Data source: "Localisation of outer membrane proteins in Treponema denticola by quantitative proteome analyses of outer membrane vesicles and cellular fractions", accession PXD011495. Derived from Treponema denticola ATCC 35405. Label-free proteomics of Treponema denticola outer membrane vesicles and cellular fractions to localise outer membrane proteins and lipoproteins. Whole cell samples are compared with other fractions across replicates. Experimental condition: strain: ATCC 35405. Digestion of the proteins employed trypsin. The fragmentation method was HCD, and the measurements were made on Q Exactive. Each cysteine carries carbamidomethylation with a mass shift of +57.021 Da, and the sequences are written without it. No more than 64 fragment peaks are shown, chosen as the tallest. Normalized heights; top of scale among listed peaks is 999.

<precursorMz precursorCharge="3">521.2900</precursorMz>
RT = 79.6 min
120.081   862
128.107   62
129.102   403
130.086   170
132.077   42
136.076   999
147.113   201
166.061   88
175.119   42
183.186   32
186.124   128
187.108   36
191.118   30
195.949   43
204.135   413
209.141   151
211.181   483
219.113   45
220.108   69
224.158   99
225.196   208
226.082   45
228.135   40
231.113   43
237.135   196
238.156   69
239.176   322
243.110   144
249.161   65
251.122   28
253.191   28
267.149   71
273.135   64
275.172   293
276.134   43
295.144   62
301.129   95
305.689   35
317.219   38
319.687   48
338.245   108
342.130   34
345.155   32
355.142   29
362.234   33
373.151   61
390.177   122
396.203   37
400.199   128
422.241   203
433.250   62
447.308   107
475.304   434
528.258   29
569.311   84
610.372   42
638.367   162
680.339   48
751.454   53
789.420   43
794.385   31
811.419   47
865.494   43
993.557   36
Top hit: [+26.0157]-VIVHYINQFFAGK (0.90)
PTMs: an acetaldehyde adduct on the N-terminus
Monoisotopic mass: 1560.8453 Da
Error: +1.8 ppm
Share of listed intensity explained: 85%
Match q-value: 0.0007
Protein: Glycine reductase complex selenoprotein GrdB2 (grdB-2, Q73KU8)
Residues: 4-16
Organism: Treponema denticola
Order not shown by the fragments: V1-I2
Labelled peaks:
120.081   862 imm. F
128.107   62 n/a
129.102   403 y1-H2O
130.086   170 y1-NH3
132.077   42 n/a
136.076   999 imm. Y
147.113   201 y1
166.061   88 n/a
175.119   42 n/a
183.186   32 n/a
186.124   128 y2-H2O
187.108   36 y2-NH3
191.118   30 FA-CO internal
195.949   43 n/a
204.135   413 y2
209.141   151 VH-CO internal
211.181   483 a2
219.113   45 FA internal
220.108   69 n/a
224.158   99 n/a
225.196   208 n/a
226.082   45 n/a
228.135   40 IN internal
231.113   43 n/a
237.135   196 VH internal
238.156   69 b4^2
239.176   322 b2
243.110   144 NQ internal
249.161   65 n/a
251.122   28 n/a
253.191   28 n/a
267.149   71 FF-CO internal
273.135   64 HY-CO internal
275.172   293 y3
276.134   43 QF internal
295.144   62 FF internal
301.129   95 HY internal
305.689   35 n/a
317.219   38 n/a
319.687   48 b5^2
338.245   108 b3
342.130   34 n/a
345.155   32 n/a
355.142   29 n/a
362.234   33 n/a
373.151   61 n/a
390.177   122 NQF internal
396.203   37 n/a
400.199   128 VHY internal
422.241   203 y4
433.250   62 b7^2
447.308   107 a4
475.304   434 b4
528.258   29 HYIN internal
569.311   84 y5
610.372   42 a5
638.367   162 b5
680.339   48 y6-NH3
751.454   53 b6
789.420   43 n/a
794.385   31 y7-NH3
811.419   47 y7
865.494   43 b7
993.557   36 b8